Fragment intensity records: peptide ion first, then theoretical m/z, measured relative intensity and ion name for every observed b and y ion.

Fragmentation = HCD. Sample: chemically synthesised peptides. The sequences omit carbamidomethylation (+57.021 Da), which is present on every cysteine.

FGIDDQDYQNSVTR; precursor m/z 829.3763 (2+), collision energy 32
175.119 20 y1
205.097 42 b2
276.167 35 y2
318.181 13 b3
375.235 18 y3
433.208 30 b4
434.220 4 y7²⁺
462.267 33 y4
548.235 14 b5
555.762 1 y9²⁺
576.310 57 y5
676.294 4 b6
704.369 64 y6
727.331 2 y12²⁺
791.321 7 b7
867.432 98 y7
954.384 2 b8
982.459 97 y8
1082.443 1 b9
1110.517 54 y9
1225.544 55 y10
1340.571 100 y11
1453.655 5 y12
1510.677 7 y13

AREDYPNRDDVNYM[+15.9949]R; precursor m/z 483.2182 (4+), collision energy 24
175.119 2 y1
236.611 2 b4²⁺
243.112 5 y3²⁺
300.134 7 y4²⁺
318.143 3 b5²⁺
322.154 9 y2
366.669 1 b6²⁺
411.515 4 b10³⁺
432.531 10 y10³⁺
472.215 33 b4
485.218 23 y3
559.255 2 b9²⁺
599.261 23 y4
599.767 5 y9²⁺
616.768 100 b10²⁺
635.278 21 b5
648.294 29 y10²⁺
666.302 35 b11²⁺
723.324 14 b12²⁺

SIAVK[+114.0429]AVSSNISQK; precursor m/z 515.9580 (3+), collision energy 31
147.113 33 y1
201.123 59 b2
272.160 21 b3
275.171 7 y2
362.203 36 y3
371.229 4 b4
475.287 11 y4
588.323 79 y10²⁺
589.330 18 y5
637.857 22 y11²⁺
673.375 39 y12²⁺
676.362 26 y6
684.404 4 b6
763.394 100 y7
862.463 49 y8
933.500 78 y9
1175.638 11 y10

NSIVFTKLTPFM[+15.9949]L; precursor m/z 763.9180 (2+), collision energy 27
202.082 34 b2
279.137 33 y2
315.166 100 b3
414.235 29 b4
426.206 7 y3
523.258 81 y4
551.319 1 b10²⁺
561.303 5 b5
624.306 16 y5
624.853 1 b11²⁺
662.351 4 b6
698.371 2 b12²⁺
737.390 3 y6
790.446 2 b7
865.485 9 y7
903.530 9 b8
966.533 21 y8
1004.578 32 b9
1113.601 54 y9
1212.670 53 y10
1248.699 6 b11
1325.754 6 y11

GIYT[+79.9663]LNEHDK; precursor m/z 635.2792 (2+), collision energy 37
147.113 28 y1
171.113 34 b2
262.140 44 y2
334.176 6 b3
399.199 100 y3
528.241 38 y4
642.284 98 y5
755.368 75 y6

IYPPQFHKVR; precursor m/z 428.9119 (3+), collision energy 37
175.119 51 y1
270.174 10 y4²⁺
274.187 16 y2
277.155 7 b2
343.708 6 y5²⁺
402.282 27 y3
407.738 9 y6²⁺
456.264 100 y7²⁺
504.791 37 y8²⁺
539.341 47 y4
686.410 80 y5
814.468 44 y6
911.521 64 y7

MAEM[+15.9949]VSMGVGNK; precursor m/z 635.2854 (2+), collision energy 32
147.113 21 y1
203.085 48 b2
261.156 13 y2
318.177 47 y3
332.127 35 b3
417.246 12 y4
469.725 8 y9²⁺
474.267 47 y5
479.163 21 b4
534.247 5 y10²⁺
578.231 5 b5
605.308 31 y6
692.340 100 y7
791.408 59 y8
938.443 24 y9
1067.486 17 y10
1138.523 12 y11

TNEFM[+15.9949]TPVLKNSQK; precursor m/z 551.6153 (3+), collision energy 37
147.113 24 y1
216.098 53 b2
275.171 5 y2
302.674 2 y5²⁺
345.140 11 b3
362.203 12 y3
408.751 2 y7²⁺
457.277 41 y8²⁺
476.246 31 y4
507.801 12 y9²⁺
581.318 8 y10²⁺
604.341 38 y5
654.853 10 y11²⁺
717.425 50 y6
719.374 2 y12²⁺
816.494 13 y7
913.547 100 y8
1014.594 24 y9
1161.630 2 y10

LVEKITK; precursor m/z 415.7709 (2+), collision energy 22
147.113 8 y1
213.160 38 b2
248.160 5 y2
342.202 2 b3
359.229 15 y6²⁺
361.245 2 y3
470.297 2 b4
489.340 8 y4
583.381 4 b5
618.382 100 y5
684.429 5 b6
717.451 28 y6

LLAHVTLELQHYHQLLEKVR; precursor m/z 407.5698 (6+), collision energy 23
175.119 11 y1
201.645 3 y3²⁺
227.175 14 b2
274.187 14 y2
295.855 2 y7³⁺
318.197 2 b6²⁺
322.708 10 y5²⁺
379.250 11 y6²⁺
395.896 9 y9³⁺
402.282 15 y3
435.271 18 b4
439.261 4 b8²⁺
441.582 41 y10³⁺
443.279 10 y7²⁺
484.269 11 y11³⁺
511.809 14 y8²⁺
521.963 100 y12³⁺
531.325 33 y4
561.970 7 b14³⁺
564.978 98 y13³⁺
593.341 26 y9²⁺
602.672 41 y14³⁺
635.388 15 b6
636.355 21 y15³⁺
637.360 3 b16³⁺
644.409 26 y5
661.870 38 y10²⁺
669.378 15 y16³⁺
725.899 9 y11²⁺
757.493 12 y6
782.441 6 y12²⁺
846.963 7 y13²⁺
877.514 4 b8
885.552 8 y7